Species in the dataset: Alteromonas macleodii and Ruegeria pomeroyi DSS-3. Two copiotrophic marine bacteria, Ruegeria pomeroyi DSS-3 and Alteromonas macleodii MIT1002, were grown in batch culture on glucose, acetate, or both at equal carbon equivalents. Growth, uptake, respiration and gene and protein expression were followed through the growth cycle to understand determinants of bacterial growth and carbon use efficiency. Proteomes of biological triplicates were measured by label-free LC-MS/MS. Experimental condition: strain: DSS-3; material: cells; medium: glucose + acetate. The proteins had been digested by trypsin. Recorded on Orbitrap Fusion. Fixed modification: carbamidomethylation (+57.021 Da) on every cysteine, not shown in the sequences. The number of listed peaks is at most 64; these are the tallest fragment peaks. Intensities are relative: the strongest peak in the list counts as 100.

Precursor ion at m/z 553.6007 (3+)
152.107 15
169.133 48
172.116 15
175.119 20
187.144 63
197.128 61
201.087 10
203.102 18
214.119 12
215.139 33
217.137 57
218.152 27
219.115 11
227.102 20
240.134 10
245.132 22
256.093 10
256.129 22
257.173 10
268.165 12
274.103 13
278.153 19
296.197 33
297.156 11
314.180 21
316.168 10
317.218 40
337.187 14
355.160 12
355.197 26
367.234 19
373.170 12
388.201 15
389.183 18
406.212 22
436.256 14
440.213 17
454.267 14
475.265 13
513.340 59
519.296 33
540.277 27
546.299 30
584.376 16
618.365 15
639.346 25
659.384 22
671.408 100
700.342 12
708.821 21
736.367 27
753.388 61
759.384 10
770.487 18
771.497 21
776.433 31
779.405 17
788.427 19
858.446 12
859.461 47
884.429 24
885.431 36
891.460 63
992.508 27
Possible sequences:
1. TEM[Oxidation]ALTGPAAGHDLMK [0.60]
Observed mass: 1657.780 Da
Ions assigned:
152.107 15 none
169.133 48 none
172.116 15 none
175.119 20 none
187.144 63 none
197.128 61 none
201.087 10 none
203.102 18 a2+
214.119 12 none
215.139 33 none
217.137 57 none
218.152 27 none
219.115 11 none
227.102 20 none
240.134 10 none
245.132 22 none
256.093 10 none
256.129 22 none
257.173 10 none
268.165 12 none
274.103 13 none
278.153 19 y2+
296.197 33 none
297.156 11 none
314.180 21 none
316.168 10 none
317.218 40 none
337.187 14 none
355.160 12 none
355.197 26 none
367.234 19 none
373.170 12 none
388.201 15 none
389.183 18 none
406.212 22 none
436.256 14 none
440.213 17 none
454.267 14 none
475.265 13 none
513.340 59 none
519.296 33 none
540.277 27 y11-H2O++
546.299 30 none
584.376 16 none
618.365 15 none
639.346 25 none
659.384 22 none
671.408 100 none
700.342 12 y6+
708.821 21 none
736.367 27 none
753.388 61 none
759.384 10 none
770.487 18 none
771.497 21 none
776.433 31 none
779.405 17 none
788.427 19 none
858.446 12 none
859.461 47 none
884.429 24 none
885.431 36 none
891.460 63 none
992.508 27 none
Looks chimeric with: LTDGTVIQMK [z=2] - b2+ 215.139 | y3+ 406.212 | y4+ 519.296 | y5+ 618.365 | y7+ 776.433 | y8+ 891.460 | y9+ 992.508